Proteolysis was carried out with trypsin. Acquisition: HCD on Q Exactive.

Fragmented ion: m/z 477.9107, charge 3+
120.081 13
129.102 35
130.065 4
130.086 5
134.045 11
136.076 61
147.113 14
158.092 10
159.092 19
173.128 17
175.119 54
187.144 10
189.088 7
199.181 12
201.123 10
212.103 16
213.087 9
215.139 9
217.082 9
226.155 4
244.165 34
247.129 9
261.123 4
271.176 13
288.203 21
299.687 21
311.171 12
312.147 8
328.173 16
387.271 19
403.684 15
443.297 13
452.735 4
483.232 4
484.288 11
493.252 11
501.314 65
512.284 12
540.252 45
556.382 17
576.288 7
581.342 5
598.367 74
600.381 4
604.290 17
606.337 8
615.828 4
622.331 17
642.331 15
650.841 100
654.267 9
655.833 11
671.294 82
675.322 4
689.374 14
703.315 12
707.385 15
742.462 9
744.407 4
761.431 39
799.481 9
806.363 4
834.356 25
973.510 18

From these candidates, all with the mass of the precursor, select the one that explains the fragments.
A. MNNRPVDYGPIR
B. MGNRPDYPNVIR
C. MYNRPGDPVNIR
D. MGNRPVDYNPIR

The answer is B. Matched fragment ions of the b and y series: 3 for A, 12 for B, 8 for C and 6 for D.

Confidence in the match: near certain, 99%
Peaks accounted for: {"175.12": "y1", "288.20": "y2", "387.27": "y3", "501.31": "y4", "598.37": "y5", "299.69": "y5(2+)", "761.43": "y6", "973.51": "y8", "622.33": "y10(2+)", "650.84": "y11(2+)", "671.29": "b6", "834.36": "b7", "158.09": "y1-NH3", "271.18": "y2-NH3", "484.29": "y4-NH3", "581.34": "y5-NH3", "744.41": "y6-NH3", "642.33": "y11-NH3(2+)", "654.27": "b6-NH3", "806.36": "a7", "212.10": "internal-PN", "213.09": "internal-PD", "261.12": "internal-YP", "311.17": "internal-PNV", "328.17": "internal-GNR", "483.23": "internal-NRPD", "136.08": "immonium Y"}